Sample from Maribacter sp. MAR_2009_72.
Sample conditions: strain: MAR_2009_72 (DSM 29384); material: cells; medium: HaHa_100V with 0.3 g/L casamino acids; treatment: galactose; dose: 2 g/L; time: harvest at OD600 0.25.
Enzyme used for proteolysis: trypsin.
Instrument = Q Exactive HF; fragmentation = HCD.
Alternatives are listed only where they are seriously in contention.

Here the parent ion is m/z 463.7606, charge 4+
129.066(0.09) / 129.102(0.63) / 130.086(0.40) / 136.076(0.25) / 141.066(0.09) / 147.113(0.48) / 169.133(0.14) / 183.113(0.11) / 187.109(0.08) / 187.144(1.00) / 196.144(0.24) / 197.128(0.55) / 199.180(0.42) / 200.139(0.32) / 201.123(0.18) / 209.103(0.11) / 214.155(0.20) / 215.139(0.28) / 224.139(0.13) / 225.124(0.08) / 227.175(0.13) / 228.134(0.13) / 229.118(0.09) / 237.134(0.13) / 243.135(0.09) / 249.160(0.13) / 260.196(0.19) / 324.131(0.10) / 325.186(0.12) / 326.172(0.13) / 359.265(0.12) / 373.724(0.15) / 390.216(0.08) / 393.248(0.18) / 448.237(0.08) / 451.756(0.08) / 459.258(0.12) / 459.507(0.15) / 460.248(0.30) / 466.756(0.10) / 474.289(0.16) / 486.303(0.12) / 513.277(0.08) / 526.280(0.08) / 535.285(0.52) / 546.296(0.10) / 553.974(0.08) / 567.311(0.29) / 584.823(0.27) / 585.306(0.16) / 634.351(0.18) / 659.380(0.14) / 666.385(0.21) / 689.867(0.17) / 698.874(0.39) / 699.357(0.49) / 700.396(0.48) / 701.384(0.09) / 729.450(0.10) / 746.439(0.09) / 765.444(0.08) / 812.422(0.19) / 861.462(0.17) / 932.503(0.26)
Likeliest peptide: QLTIEVVHADGSKDVIK [0.99]
Modifications: none
Calculated monoisotopic mass: 1851.0102 Da
Mass error: +1.7 ppm
Matched intensity: 67%
Backbone bonds with an ion: 11 of 16
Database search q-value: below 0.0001
Neutral mass: 1851.013 Da
Fragment annotation:
  147.113 y1 +K
  260.196 y2 +I
  359.265 y3 +V
  474.289 y4 +D
  746.439 y7 +GSK
  373.724 y7^2
  861.462 y8 +D
  932.503 y9 +A
  466.756 y9^2
  535.285 y10^2 +H
  584.823 y11^2 +V
  390.216 y11^3
  634.351 y12^2 +V
  698.874 y13^2 +E
  689.867 b13^2
  460.248 b13^3
  129.102 y1-H2O
  130.086 y1-NH3
  526.280 y10-H2O^2
  224.139 b2-H2O
  225.124 b2-NH3
  325.186 b3-H2O
  326.172 b3-NH3
  567.311 b5-H2O
  666.385 b6-H2O
  765.444 b7-H2O
  451.756 b8-H2O^2
  214.155 a2
  459.258 prec-H2O^4
  459.507 prec-NH3^4
  187.144 internal LT-CO
  197.128 internal LT-H2O
  201.123 internal EV-CO
  209.103 internal HA
  215.139 internal LT
  229.118 internal EV
  237.134 internal VH
  243.135 internal IE
  324.131 internal HAD